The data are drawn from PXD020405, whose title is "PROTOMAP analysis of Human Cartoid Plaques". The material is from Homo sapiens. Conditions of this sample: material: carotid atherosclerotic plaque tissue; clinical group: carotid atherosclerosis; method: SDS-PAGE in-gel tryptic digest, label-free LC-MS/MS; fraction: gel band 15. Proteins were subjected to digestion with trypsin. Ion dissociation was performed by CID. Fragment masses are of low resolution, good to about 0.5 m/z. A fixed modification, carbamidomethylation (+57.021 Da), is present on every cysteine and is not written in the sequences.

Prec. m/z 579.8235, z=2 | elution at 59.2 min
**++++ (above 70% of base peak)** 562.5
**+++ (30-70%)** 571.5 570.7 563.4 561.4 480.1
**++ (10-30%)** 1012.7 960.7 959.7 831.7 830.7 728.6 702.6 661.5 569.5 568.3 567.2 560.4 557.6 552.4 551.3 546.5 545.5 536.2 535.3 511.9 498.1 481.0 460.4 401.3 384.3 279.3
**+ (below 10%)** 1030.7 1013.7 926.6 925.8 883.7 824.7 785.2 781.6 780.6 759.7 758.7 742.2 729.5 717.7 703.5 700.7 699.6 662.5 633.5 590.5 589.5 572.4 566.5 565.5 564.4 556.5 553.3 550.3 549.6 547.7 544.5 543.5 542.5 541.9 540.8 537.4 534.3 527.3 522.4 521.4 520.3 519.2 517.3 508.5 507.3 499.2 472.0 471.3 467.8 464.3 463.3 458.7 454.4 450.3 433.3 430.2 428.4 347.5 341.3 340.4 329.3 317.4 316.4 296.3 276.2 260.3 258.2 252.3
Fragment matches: 347.5: y3+ +AEK, 460.4: y4+ +L, 589.5: y5+ +E, 702.6: y6+ +L, 830.7: y7+ +K, 959.7: y8+ +E, 699.6: b6+, 883.7: b8+ +LA, 1012.7: b9+ +E, 552.4: b5-H2O+, 542.5: a5+, 570.7: precursor-H2O++, 553.3: b5-H2O+ M+1, 703.5: y6+ M+1, 831.7: y7+ M+1, 960.7: y8+ M+1, 1013.7: b9+ M+1
Assignment: AQEKLELAEK (99%)
Modified residues: none
Calculated monoisotopic mass: 1157.6292 Da
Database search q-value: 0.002
Peptide ends: one end was not made by the enzyme